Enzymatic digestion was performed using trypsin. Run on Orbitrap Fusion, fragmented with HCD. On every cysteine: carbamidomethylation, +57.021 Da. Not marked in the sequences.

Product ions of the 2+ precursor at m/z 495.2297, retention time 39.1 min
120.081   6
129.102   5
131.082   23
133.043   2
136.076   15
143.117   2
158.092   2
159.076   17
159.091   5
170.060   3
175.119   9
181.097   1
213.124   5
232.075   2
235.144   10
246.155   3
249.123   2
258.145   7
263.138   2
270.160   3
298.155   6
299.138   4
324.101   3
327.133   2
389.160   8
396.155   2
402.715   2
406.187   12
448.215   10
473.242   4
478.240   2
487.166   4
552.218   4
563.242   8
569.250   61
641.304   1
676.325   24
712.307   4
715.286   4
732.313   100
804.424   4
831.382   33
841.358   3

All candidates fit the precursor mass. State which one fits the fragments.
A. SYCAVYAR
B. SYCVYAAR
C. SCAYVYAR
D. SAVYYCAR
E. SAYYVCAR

D, that is, SAVYYCAR.

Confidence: high, 99%
Ion assignments:
131.082	a2
133.043	C(cam) immonium
136.076	Y immonium
158.092	y1-NH3
159.076	b2
175.119	y1
232.075	CA internal
235.144	VY-CO internal
246.155	y2
258.145	b3
263.138	VY internal
299.138	YY-CO internal
324.101	YC internal
327.133	YY internal
389.160	y3-NH3
406.187	y3
487.166	YYC internal
552.218	y4-NH3
569.250	y4
715.286	y5-NH3
732.313	y5
831.382	y6